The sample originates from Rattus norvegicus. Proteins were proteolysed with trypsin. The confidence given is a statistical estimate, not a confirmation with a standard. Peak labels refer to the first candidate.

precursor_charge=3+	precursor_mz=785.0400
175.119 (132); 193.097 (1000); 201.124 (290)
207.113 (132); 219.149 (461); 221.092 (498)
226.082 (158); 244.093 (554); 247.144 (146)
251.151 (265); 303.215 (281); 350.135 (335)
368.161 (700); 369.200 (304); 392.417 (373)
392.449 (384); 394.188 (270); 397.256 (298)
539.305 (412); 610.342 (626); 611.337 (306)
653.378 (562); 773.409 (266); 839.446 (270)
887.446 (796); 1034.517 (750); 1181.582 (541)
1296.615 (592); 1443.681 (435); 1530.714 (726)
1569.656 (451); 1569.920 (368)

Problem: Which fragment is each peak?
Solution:
ion	m/z
y1+ +R	175.119
y2+ +H(+57.02)	369.200
y4+ +GL	539.305
y5+ +A	610.342
y6+ +Y	773.409
y7+ +N	887.446
y8+ +F	1034.517
y9+ +F	1181.582
y10+ +D	1296.615
y11+ +F	1443.681
y12+ +S	1530.714
b2+ +GY	221.092
b3+ +F	368.161
a2+	193.097
int(IS)	201.124
int(FV-CO)	219.149
int(QD)	244.093
int(FV)	247.144
int(SFD)	350.135

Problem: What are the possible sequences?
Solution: GYFVQDISFDFFNYAGLH(+57.02)R (good)